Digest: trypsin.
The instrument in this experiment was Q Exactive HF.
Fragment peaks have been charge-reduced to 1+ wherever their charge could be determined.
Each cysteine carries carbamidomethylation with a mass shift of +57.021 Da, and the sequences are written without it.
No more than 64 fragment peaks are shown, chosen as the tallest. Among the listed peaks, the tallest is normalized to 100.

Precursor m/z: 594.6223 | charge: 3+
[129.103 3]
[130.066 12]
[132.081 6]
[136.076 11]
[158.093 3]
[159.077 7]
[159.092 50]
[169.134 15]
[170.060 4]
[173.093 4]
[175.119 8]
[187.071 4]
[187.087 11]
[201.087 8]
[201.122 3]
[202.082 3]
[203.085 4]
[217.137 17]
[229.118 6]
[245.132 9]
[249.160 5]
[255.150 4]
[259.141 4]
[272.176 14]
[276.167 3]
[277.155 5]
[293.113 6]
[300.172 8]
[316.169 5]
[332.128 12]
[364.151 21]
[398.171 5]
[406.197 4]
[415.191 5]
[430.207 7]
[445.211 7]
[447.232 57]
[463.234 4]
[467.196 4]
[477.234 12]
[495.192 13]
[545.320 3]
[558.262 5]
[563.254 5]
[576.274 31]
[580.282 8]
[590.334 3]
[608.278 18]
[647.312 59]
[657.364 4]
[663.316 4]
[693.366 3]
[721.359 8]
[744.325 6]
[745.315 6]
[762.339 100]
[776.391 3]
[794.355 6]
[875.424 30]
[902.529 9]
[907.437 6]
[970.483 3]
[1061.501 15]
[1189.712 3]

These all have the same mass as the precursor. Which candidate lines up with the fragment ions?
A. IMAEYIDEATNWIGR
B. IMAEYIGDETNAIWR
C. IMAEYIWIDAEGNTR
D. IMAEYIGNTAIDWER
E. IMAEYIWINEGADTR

Best fit: C
Matches among the b and y ions: 7 for A, 8 for B, 14 for C, 7 for D and 11 for E.

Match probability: 0.99
Interpreted peaks:
136.076 → imm Y
158.093 → y(1)-NH3
159.077 → internal DA-CO
159.092 → imm W
173.093 → internal AE-CO
175.119 → y(1)
187.071 → internal DA
201.087 → internal AE
201.122 → internal ID-CO
203.085 → internal MA
217.137 → a(2)
229.118 → internal ID
245.132 → b(2)
249.160 → internal YI-CO
259.141 → y(2)-NH3
272.176 → internal IW-CO
276.167 → y(2)
277.155 → internal YI
293.113 → internal EY
300.172 → internal IW
316.169 → b(3)
332.128 → internal MAE
364.151 → internal AEY
406.197 → internal EYI
430.207 → y(4)-NH3
445.211 → b(4)
447.232 → y(4)
463.234 → internal YIW
477.234 → internal AEYI
495.192 → internal MAEY
558.262 → y(5)-H2O
576.274 → y(5)
580.282 → a(5)
608.278 → b(5)
647.312 → y(6)
693.366 → a(6)
721.359 → b(6)
744.325 → y(7)-H2O
745.315 → y(7)-NH3
762.339 → y(7)
875.424 → y(8)
907.437 → b(7)
1061.501 → y(9)